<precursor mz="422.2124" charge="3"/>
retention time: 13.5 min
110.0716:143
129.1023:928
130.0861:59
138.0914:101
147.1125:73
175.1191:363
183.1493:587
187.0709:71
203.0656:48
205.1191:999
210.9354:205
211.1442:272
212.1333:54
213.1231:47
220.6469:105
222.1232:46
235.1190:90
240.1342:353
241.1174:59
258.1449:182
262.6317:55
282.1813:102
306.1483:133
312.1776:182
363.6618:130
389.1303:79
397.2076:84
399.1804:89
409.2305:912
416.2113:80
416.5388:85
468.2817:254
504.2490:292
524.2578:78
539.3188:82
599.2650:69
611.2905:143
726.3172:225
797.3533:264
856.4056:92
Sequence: KEPIADSDPHR
Posterior probability: 99%
Alternatives: nothing close
PTMs: none; Chemical formula: C53H85N17O19; Monoisotopic mass: 1263.6208 Da; Error: -4.3 ppm; Intensity explained: 80%; Bonds covered: 8 of 10; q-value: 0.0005
Annotated peaks: imm(H) 110.0716; y1 175.1191; int PI-CO 183.1493; int AD 187.0709; int DS 203.0656; y3++ 205.1191; int PI 211.1442; int PH 235.1190; b2-H2O 240.1342; b2-NH3 241.1174; b2 258.1449; y4++ 262.6317; int PIA 282.1813; y5++ 306.1483; y2 312.1776; y6++ 363.6618; int ADSD 389.1303; int PIAD 397.2076; y7++ 399.1804; y3 409.2305; parent-H2O+++ 416.2113; parent-NH3+++ 416.5388; b4 468.2817; y9++ 504.2490; y4 524.2578; b5 539.3188; int PIADSD 599.2650; y5 611.2905; y6 726.3172; y7 797.3533; b8 856.4056

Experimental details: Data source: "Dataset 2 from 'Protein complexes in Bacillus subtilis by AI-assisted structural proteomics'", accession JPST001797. Sample organism: Bacillus subtilis subsp. subtilis str. 168. Recorded for this sample: strain: 168; material: cell debris (insoluble fraction); treatment: in-cell crosslinking with DSSO; fraction: SCX 14. Peptides were generated by digestion with trypsin. The mass spectrometer used for acquisition was Q Exactive HF.